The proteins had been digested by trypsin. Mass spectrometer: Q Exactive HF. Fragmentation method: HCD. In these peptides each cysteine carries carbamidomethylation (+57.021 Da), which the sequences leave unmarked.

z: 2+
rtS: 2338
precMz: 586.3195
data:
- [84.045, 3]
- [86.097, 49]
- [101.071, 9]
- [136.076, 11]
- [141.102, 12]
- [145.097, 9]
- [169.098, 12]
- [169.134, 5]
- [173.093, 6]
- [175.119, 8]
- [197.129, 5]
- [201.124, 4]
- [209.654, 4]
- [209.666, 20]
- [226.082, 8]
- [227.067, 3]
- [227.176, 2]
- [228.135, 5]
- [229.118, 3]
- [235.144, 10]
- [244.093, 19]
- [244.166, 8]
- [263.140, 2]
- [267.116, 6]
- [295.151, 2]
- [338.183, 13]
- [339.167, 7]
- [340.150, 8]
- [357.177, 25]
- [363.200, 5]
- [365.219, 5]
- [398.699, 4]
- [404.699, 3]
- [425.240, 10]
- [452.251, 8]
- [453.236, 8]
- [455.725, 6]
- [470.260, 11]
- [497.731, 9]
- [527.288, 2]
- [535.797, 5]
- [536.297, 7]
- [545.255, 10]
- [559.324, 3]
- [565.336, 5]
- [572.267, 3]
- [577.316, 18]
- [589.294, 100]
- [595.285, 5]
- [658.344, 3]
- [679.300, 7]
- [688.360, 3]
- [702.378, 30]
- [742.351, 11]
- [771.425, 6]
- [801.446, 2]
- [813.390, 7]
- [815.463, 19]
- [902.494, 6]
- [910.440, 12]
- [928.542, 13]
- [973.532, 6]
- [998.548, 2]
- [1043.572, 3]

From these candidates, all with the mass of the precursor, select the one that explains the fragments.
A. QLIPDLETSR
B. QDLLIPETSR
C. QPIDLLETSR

It is B, QDLLIPETSR. Series b and y, matched ions: 3 for A, 11 for B and 3 for C.

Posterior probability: 0.99
Peaks accounted for: y5 589.294, imm L/I 86.097, y6 702.378, b3 357.177, b2 244.093, y7 815.463, precursor-18^2 577.316, y8 928.542, b4 470.260, a1 101.071, b4-18 452.251, y1 175.119, b4-17 453.236, b2-18 226.082, b3-17 340.150, b3-18 339.167, y3 363.200, b5-18 565.336, internal-DL-28 201.124, imm E-18 84.045, b2-17 227.067, internal-DL 229.118, y9 1043.572, y5-17 572.267, y5^2 295.151, internal-LL 227.176
Another precursor seems to contribute: VYPAFAADYR (2+), giving b2 263.140, y2 338.183, y5 595.285, y6 742.351, y7 813.390, y8 910.440